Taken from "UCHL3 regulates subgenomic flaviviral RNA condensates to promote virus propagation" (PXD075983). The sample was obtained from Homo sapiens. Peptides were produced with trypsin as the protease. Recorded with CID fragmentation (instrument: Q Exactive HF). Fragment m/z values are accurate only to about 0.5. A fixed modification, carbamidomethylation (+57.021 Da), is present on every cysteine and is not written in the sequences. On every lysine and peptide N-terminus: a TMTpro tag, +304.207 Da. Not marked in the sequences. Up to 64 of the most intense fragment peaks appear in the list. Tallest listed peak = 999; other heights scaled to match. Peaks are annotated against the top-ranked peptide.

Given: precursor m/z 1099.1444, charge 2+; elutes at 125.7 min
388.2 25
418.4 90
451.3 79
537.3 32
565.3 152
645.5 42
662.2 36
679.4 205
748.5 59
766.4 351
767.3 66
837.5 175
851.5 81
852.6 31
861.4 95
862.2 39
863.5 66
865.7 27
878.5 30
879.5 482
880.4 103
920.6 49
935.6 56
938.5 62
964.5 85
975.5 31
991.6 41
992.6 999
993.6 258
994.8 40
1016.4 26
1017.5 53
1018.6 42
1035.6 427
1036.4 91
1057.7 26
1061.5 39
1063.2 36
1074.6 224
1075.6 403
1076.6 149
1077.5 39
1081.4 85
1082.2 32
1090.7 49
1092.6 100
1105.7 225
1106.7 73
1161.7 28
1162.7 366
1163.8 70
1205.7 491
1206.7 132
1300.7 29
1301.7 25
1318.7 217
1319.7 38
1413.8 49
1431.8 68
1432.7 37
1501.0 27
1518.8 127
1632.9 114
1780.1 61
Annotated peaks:
- 451.3: y1 +K
- 837.5: y5
- 938.5: y6 +T
- 1035.6: y7 +P
- 1092.6: y8 +G
- 1205.7: y9 +L
- 1318.7: y10 +L
- 1780.1: y14
- 418.4: b1 +L
- 879.5: b5
- 992.6: b6 +L
- 1105.7: b7 +L
- 1162.7: b8 +G
- 920.6: y6-H2O
- 1017.5: y7-H2O
- 1074.6: y8-H2O
- 1075.6: y8-NH3
- 1300.7: y10-H2O
- 861.4: b5-H2O
- 975.5: b6-NH3
- 537.3: a2
- 851.5: a5
- 964.5: a6
- 565.3: y2 or b2
- 679.4: y3 or b3
- 766.4: y4 or b4
- 1518.8: y12 or b12
- 1632.9: y13 or b13
- 880.4: b5 isotope
- 993.6: b6 isotope
- 1036.4: y7 isotope
- 1076.6: y8-NH3 isotope
- 1106.7: b7 isotope
- 1163.8: b8 isotope
- 1206.7: y9 isotope
- 1319.7: y10 isotope
Call: LFNSLLLGPTASNNK [confident, 99%]
Elemental formula: C87[13C]14H167N21[15N]4O28
Error: -1.0 ppm
Explained intensity: 85%
Backbone bonds with an ion: 8 of 14
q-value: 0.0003
Species: Homo sapiens
Order not fixed by the main ion series: F2-L5, A11-N14